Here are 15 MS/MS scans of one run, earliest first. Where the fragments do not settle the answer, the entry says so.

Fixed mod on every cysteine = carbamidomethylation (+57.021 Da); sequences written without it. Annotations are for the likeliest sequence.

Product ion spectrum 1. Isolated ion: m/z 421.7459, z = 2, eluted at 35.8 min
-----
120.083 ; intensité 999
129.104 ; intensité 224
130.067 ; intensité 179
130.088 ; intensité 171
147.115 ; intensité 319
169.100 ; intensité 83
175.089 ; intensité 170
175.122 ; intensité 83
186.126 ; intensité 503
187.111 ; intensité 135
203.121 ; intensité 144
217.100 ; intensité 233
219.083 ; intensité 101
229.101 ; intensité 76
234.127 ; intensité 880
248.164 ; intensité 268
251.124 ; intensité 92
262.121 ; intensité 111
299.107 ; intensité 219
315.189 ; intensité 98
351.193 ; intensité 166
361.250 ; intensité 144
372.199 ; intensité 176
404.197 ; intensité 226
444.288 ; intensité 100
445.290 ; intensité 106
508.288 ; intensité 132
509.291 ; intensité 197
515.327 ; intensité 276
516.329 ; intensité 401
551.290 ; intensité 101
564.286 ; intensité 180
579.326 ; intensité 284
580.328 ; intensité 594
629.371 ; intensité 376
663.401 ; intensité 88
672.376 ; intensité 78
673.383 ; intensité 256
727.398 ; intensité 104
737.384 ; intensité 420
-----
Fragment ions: -
Proposed peptide: unassigned

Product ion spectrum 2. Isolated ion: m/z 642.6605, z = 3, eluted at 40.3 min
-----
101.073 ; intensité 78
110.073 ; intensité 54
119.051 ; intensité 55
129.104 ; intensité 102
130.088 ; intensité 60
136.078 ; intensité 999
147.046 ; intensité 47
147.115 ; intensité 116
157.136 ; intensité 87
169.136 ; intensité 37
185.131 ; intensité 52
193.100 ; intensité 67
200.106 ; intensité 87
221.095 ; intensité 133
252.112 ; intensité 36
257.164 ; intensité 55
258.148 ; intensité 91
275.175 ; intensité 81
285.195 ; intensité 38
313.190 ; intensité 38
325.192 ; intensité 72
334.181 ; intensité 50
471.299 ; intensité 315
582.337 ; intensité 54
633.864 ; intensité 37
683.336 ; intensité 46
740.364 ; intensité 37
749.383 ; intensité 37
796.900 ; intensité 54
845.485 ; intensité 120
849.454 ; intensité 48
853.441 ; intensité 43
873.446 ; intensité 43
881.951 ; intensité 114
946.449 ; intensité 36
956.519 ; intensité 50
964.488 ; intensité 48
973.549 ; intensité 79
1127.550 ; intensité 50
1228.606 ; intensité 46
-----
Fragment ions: 101.073: Q immonium, 110.073: H immonium, 129.104: y1-H2O, 130.088: y1-NH3, 136.078: Y immonium, 147.115: y1, 193.100: a2, 221.095: b2, 252.112: internal NH, 257.164: y2-H2O, 258.148: y2-NH3, 275.175: y2, 325.192: internal QPV, 334.181: b3, 471.299: y4, 582.337: y5-NH3, 683.336: y11++, 740.364: y12++, 796.900: y13++, 849.454: y7, 853.441: y14++, 873.446: y15-NH3++, 881.951: y15++, 964.488: y8, 1127.550: y9, 1228.606: y10
Proposed peptide: YGIINHTYDSYQPVQK
Confidence: secure
Competing matches: none
Monoisotopic mass: 1924.9319 Da | Cleavages seen: 12 of 15 | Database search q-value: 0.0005 | Source protein: Large ribosomal subunit assembly factor BipA (typA, A0A1D2L7H3) | Residues the ladder does not order: S10-Q12, P13-V14

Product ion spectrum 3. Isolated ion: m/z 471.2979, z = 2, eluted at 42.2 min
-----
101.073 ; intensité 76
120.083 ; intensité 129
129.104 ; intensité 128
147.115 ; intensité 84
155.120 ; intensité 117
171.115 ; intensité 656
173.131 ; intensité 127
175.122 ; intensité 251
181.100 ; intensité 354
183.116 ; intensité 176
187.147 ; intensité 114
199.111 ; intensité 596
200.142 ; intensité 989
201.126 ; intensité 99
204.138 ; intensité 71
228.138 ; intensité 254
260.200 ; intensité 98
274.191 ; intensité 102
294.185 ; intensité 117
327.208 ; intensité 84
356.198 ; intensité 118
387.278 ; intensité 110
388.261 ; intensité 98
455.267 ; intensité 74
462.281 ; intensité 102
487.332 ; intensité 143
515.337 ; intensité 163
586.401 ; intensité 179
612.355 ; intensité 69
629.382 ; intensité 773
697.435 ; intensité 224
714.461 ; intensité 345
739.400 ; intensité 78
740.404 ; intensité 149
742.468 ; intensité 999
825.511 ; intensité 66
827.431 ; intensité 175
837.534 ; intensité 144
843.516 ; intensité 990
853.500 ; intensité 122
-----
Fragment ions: 101.073: Q immonium, 129.104: y1-H2O, 147.115: y1, 200.142: a2, 228.138: b2, 260.200: y2, 327.208: internal QVV, 356.198: b3, 388.261: y3, 455.267: b4, 487.332: y4, 586.401: y5, 697.435: y6-NH3, 714.461: y6
Proposed peptide: NIQVVQLK
Confidence: probable
Competing matches: LNQVVQLK (outside chance)
Another sequence also explains some of the peaks.
Monoisotopic mass: 940.5706 Da | Cleavages seen: 6 of 7 | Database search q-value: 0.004 | Source protein: RNA polymerase subunit sigma-70 (deoR, A0A1D2LIC1) | Residues the ladder does not order: N1-I2

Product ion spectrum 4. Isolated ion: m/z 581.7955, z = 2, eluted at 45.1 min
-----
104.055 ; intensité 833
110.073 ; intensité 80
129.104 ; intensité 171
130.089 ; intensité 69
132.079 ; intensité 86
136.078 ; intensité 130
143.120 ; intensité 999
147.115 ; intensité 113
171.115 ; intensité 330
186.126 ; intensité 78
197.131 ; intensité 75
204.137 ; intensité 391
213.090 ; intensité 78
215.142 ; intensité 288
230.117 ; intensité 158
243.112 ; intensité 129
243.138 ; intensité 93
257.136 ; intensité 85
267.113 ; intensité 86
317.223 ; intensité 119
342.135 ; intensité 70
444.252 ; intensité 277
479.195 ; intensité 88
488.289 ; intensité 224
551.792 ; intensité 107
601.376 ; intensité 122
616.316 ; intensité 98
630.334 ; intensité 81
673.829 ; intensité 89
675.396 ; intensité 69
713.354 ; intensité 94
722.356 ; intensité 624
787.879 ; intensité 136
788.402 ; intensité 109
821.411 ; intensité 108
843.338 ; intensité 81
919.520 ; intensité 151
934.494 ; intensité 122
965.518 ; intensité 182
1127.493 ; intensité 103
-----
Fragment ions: 104.055: M immonium, 129.104: y1-H2O, 130.089: y1-NH3, 147.115: y1, 215.142: a2, 243.138: b2, 444.252: y4, 630.334: y5, 788.402: y7
Proposed peptide: EIMSAWPEAK at M+1
Confidence: probable
Competing matches: none
Monoisotopic mass: 1160.5536 Da | Cleavages seen: 5 of 9 | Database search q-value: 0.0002 | Source protein: DNA-binding response regulator (liaR, A0A1D2LZD5) | Residues the ladder does not order: E1-I2, S4-A5, P7-A9

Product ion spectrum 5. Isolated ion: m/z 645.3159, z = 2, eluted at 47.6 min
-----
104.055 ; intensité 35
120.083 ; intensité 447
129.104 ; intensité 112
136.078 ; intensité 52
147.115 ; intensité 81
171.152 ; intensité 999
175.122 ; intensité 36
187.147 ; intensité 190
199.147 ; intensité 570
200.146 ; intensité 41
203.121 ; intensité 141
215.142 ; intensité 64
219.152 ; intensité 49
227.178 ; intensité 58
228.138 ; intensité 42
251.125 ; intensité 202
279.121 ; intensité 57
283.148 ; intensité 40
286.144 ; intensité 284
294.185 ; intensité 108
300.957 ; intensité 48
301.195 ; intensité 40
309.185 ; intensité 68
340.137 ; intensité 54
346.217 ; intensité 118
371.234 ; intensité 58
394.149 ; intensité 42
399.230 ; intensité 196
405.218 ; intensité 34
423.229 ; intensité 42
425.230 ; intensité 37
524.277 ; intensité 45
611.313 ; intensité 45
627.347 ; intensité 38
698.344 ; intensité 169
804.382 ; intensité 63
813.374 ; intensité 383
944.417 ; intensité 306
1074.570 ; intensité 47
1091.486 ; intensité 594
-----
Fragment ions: -
Proposed peptide: not identified

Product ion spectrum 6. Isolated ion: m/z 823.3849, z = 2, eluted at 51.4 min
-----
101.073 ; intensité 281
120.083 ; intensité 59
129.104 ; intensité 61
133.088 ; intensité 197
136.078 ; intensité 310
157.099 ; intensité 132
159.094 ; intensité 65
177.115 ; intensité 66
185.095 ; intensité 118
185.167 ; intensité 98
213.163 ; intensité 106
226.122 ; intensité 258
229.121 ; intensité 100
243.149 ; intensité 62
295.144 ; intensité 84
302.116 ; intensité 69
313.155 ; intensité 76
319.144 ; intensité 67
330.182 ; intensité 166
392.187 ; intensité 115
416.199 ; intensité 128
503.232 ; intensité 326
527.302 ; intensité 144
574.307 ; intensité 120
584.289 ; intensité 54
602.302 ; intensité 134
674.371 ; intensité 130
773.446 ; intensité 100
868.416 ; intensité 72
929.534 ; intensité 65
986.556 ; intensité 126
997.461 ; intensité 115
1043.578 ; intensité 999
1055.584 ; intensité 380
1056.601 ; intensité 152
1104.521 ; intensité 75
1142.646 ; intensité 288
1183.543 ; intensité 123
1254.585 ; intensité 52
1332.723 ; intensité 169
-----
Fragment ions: 120.083: F immonium, 129.104: y1-H2O, 136.078: Y immonium, 159.094: W immonium, 229.121: b2, 392.187: b3, 868.416: y8, 997.461: y9, 1183.543: y10, 1254.585: y11
Proposed peptide: IDYAWEEADTTFGK
Confidence: probable
Competing matches: none
Monoisotopic mass: 1644.7308 Da | Cleavages seen: 5 of 13 | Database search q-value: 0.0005 | Source protein: Small ribosomal subunit protein uS3 (rpsC, A0A1D2KUI7) | Residues the ladder does not order: I1-D2, E7-K14

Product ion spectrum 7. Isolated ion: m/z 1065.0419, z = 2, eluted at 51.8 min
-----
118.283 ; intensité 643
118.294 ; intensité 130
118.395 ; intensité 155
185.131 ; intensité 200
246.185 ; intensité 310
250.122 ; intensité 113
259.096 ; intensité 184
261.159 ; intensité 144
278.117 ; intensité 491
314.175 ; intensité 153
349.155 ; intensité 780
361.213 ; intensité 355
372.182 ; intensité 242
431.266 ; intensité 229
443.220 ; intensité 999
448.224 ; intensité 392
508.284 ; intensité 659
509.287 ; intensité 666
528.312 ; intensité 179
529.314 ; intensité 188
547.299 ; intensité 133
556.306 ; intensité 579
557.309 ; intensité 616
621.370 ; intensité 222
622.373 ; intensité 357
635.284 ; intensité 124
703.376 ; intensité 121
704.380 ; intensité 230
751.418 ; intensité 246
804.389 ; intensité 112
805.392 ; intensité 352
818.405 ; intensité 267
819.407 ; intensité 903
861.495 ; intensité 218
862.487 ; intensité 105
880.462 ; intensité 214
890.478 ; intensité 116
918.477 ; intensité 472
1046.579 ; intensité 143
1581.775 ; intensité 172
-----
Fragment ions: 250.122: a2, 261.159: y2, 278.117: b2, 349.155: b3, 431.266: y4, 448.224: b4, 547.299: b5, 861.495: y8, 1581.775: y15
Proposed peptide: NYAVVGGNFTDEPYGIAVNK at M+1
Confidence: probable
Competing matches: none
Monoisotopic mass: 2127.0273 Da | Cleavages seen: 7 of 19 | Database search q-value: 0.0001 | Residues the ladder does not order: N1-Y2, G6-E12, P13-I16, A17-V18, N19-K20

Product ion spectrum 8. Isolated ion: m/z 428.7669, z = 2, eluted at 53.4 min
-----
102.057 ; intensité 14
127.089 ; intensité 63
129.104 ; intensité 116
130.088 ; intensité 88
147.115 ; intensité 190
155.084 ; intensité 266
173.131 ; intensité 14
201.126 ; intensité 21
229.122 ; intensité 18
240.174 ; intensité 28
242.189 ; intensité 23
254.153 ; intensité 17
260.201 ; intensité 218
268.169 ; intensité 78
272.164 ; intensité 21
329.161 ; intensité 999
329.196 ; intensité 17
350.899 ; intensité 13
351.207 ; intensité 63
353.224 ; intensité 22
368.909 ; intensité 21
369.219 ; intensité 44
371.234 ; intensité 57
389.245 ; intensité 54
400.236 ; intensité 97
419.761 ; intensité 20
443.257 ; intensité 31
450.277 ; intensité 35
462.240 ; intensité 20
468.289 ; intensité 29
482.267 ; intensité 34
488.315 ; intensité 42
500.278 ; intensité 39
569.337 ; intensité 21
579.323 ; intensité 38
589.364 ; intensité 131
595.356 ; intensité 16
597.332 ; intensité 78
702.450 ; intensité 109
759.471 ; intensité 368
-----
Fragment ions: 102.057: E immonium, 127.089: a2, 129.104: y1-H2O, 130.088: y1-NH3, 147.115: y1, 155.084: b2, 173.131: internal TV-CO, 201.126: internal TV, 229.122: internal VE, 240.174: a3, 242.189: y2-H2O, 254.153: internal GLT-H2O, 260.201: y2, 268.169: b3, 272.164: internal GLT, 351.207: b4-H2O, 369.219: b4, 371.234: y3-H2O, 389.245: y3, 419.761: precursor-H2O++, 443.257: internal LTVE, 450.277: b5-H2O, 468.289: b5, 488.315: y4, 569.337: a6, 579.323: b6-H2O, 589.364: y5, 597.332: b6, 702.450: y6, 759.471: y7
Proposed peptide: PGLTVEIK
Confidence: secure
Competing matches: none
Monoisotopic mass: 855.5066 Da | Cleavages seen: 7 of 7 | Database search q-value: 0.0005 | Residues the ladder does not order: none

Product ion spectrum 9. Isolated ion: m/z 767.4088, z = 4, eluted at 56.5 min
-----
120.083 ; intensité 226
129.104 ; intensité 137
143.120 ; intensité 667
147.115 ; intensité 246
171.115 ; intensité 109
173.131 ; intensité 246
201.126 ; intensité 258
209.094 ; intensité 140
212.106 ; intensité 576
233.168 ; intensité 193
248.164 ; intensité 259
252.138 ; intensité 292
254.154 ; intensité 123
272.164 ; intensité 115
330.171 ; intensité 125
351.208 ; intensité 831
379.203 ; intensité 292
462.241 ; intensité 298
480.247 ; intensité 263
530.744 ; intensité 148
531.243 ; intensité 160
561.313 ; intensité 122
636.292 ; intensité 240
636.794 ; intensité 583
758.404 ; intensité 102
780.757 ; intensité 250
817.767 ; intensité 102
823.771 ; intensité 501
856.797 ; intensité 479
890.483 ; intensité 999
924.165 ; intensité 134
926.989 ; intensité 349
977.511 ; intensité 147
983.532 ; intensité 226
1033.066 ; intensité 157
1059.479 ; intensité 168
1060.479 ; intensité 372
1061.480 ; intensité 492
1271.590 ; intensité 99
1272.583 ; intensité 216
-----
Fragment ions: 120.083: F immonium, 129.104: y1-H2O, 147.115: y1, 209.094: b2-H2O, 248.164: y2, 272.164: y5-H2O++, 330.171: internal TVE, 379.203: b4-H2O, 780.757: y20+++, 823.771: y21+++, 856.797: y22+++, 890.483: y23+++, 926.989: y16++, 983.532: y17++, 1033.066: y18++
Proposed peptide: EPAVTVEFQVLHAQEVEAELREEAITK at M+1
Confidence: favoured
Competing matches: EPAVTVEFQ[+0.9840]VLHAQEVEAELREEAITK (outside chance)
A deamidated peptide is hard to tell from a heavier isotope of the unmodified one.
Source protein: DUF1269 domain-containing protein (BTBSAS_230019, A0A1D2KAT2)

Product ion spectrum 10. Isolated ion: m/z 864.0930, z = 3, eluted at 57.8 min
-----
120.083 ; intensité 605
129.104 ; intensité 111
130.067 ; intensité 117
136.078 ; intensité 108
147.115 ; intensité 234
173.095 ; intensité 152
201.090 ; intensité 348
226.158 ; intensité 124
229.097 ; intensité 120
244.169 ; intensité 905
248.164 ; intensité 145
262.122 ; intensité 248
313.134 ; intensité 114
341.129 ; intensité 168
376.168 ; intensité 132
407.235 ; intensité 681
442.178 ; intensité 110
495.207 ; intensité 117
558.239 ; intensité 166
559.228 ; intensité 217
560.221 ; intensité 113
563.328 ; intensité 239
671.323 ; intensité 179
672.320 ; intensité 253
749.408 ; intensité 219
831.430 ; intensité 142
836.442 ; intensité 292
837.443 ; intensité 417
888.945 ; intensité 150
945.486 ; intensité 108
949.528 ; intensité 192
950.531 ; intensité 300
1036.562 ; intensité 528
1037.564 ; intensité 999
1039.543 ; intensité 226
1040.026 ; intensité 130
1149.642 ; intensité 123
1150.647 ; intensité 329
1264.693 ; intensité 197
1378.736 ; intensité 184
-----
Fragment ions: 120.083: F immonium, 129.104: y1-H2O, 147.115: y1, 248.164: y2, 313.134: a3, 341.129: b3, 442.178: b4, 495.207: b5-H2O, 831.430: y15++, 888.945: y16++, 945.486: y17++
Proposed peptide: N[-17.0265]GWTASTIDGGLSCQFEHTLAITK
Confidence: uncertain
Competing matches: none

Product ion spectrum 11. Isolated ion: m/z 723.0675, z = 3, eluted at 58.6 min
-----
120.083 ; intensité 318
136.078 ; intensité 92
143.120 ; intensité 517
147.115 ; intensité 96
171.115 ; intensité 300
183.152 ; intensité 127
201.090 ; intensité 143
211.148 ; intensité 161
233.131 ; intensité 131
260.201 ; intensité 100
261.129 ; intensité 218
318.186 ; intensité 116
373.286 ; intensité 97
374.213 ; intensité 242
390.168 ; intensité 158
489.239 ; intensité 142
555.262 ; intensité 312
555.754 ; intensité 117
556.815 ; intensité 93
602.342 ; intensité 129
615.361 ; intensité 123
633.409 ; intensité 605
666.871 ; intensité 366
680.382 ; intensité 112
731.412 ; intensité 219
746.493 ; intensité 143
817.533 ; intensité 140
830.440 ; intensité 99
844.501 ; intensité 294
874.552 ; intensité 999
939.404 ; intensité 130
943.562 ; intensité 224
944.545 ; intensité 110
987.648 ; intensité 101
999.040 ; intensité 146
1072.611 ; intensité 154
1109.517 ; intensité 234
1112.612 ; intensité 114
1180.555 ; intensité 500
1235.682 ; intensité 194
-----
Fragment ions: 120.083: F immonium, 136.078: Y immonium, 143.120: a2, 147.115: y1, 171.115: b2, 183.152: internal LP-CO, 211.148: internal LP, 233.131: internal PY-CO, 260.201: y2, 261.129: internal PY, 318.186: b3, 373.286: y3, 374.213: internal LPY, 555.262: b10++, 633.409: y5, 746.493: y6, 817.533: y7, 874.552: y8, 999.040: y18++, 1109.517: b10, 1180.555: b11
Proposed peptide: AVFLSH[+15.9949]GHEDAIGALPYLLK
Confidence: outside chance
Competing matches: AVFLSHGH[+15.9949]EDAIGALPYLLK (outside chance)
The peaks do not settle the modification site.

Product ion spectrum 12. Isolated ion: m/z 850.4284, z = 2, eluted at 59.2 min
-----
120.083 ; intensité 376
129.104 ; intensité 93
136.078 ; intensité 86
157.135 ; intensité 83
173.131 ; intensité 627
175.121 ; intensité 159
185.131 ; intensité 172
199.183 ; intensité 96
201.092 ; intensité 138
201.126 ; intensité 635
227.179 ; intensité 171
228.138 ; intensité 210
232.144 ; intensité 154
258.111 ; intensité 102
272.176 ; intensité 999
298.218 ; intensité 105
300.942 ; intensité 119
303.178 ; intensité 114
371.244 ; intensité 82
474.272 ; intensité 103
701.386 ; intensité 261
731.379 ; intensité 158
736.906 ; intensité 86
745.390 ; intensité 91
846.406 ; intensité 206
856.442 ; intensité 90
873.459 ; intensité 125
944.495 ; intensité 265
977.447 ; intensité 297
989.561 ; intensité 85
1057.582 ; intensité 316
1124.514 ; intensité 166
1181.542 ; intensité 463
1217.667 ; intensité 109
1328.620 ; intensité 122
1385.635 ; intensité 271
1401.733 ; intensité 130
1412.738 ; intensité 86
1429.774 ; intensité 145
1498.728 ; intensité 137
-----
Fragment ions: 120.083: F immonium, 173.131: a2, 175.121: y1, 201.126: b2, 232.144: y2, 258.111: internal QE, 474.272: y4, 731.379: y6, 846.406: y7, 977.447: y8, 1124.514: y9, 1181.542: y10, 1328.620: y11, 1385.635: y12, 1498.728: y13
Proposed peptide: TVLGFGFMDQEELGR at M+1
Confidence: secure
Competing matches: none
Monoisotopic mass: 1697.8083 Da | Cleavages seen: 11 of 14 | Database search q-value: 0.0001 | Source protein: Putative transcriptional regulator (BTBSAS_20008, A0A1D2KS64) | Residues the ladder does not order: T1-V2, Q10-E11, E12-L13

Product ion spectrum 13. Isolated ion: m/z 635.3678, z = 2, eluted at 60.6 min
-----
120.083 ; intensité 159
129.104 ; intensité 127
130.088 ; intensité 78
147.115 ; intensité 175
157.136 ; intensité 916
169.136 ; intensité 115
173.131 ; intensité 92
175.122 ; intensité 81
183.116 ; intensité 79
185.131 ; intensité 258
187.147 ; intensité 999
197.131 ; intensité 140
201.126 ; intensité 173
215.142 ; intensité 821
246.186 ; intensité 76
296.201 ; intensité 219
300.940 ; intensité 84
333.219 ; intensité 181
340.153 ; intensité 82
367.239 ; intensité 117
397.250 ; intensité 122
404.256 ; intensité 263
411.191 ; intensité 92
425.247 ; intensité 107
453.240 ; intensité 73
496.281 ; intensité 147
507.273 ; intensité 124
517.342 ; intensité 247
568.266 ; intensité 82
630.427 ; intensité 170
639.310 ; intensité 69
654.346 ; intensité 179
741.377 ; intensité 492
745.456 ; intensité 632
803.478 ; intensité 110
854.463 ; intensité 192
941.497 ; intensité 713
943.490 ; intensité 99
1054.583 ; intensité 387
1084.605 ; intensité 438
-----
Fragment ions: 120.083: F immonium, 173.131: internal IS-CO, 175.122: y1, 183.116: internal IS-H2O, 187.147: a2, 197.131: b2-H2O, 201.126: internal IS, 215.142: b2, 397.250: b4-H2O, 507.273: y4, 654.346: y5, 741.377: y6, 854.463: y7, 941.497: y8, 1054.583: y9
Proposed peptide: TLISLSFFANR at M+1
Confidence: secure
Competing matches: none
Monoisotopic mass: 1267.6925 Da | Cleavages seen: 7 of 10 | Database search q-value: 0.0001 | Source protein: Pur operon repressor (purR, A0A1D2KF66) | Residues the ladder does not order: T1-L2, F8-N10

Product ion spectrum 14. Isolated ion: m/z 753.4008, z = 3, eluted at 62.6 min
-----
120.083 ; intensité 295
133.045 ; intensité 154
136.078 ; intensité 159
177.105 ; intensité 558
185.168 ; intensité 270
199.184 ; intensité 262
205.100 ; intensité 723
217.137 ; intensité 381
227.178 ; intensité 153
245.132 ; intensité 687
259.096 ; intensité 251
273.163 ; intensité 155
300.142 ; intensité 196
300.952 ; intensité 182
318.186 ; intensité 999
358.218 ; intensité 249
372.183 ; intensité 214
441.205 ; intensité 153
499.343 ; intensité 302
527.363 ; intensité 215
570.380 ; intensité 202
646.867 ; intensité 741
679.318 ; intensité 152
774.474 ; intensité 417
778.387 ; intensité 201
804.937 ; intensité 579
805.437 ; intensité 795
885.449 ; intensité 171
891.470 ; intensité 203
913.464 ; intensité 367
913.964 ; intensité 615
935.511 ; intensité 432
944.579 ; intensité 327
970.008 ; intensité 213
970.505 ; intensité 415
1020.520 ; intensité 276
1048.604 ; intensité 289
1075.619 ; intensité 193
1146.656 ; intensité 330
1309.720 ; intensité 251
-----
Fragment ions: 120.083: F immonium, 133.045: C(cam) immonium, 136.078: Y immonium, 177.105: a2, 199.184: internal II-CO, 205.100: b2, 227.178: internal II, 300.142: internal PMA, 318.186: b3, 499.343: y4, 570.380: y5, 774.474: y7, 804.937: y15++, 805.437: y15++ isotope, 913.464: y17++, 913.964: y17++ isotope, 944.579: y9, 970.008: y18++, 970.505: y18++ isotope, 1075.619: y10, 1146.656: y11, 1309.720: y12
Proposed peptide: GFIIGCPMAYAMGIGFAPVRK at M+2
Confidence: secure
Competing matches: none
Monoisotopic mass: 2255.1417 Da | Cleavages seen: 11 of 20 | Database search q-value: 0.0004 | Source protein: Adenine phosphoribosyltransferase (apt, A0A1D2L5C2) | Residues the ladder does not order: G1-F2, G5-C6, P7-A9, G13-I14, G15-F16, P18-K21

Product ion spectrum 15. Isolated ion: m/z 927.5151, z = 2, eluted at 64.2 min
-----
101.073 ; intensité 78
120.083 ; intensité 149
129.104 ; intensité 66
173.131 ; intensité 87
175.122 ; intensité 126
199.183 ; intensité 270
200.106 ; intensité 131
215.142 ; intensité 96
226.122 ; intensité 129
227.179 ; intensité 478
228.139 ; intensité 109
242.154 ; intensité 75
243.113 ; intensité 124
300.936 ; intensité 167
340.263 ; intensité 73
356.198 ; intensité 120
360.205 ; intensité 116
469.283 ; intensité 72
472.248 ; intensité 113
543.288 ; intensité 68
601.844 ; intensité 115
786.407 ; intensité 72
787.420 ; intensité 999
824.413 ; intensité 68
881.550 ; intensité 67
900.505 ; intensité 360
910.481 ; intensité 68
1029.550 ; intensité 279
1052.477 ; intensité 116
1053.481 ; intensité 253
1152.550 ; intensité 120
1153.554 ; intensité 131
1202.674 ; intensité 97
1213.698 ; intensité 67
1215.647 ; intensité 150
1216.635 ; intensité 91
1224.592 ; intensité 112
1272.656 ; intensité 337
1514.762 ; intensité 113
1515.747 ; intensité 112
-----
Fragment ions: 101.073: Q immonium, 120.083: F immonium, 175.122: y1, 199.183: a2, 215.142: internal TI, 227.179: b2, 228.139: internal IN, 243.113: internal NQ, 340.263: b3, 356.198: internal INQ, 469.283: internal LINQ, 787.420: y7, 900.505: y8, 1029.550: y9, 1272.656: y11, 1514.762: y13
Proposed peptide: ILINQGWELPFD[-18.0106]GTIR
Confidence: uncertain
Competing matches: ILINQGWELPFDGT[-18.0106]IR (uncertain)
The peaks do not settle the modification site.
Source protein: Glycine--tRNA ligase beta subunit (glyS, A0A1D2LCX4)

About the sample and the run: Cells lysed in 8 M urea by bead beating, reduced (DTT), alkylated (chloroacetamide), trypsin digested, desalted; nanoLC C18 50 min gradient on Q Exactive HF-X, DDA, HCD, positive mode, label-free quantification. Digestion enzyme: trypsin. The spectra come from Q Exactive HF-X, and fragmentation was by HCD.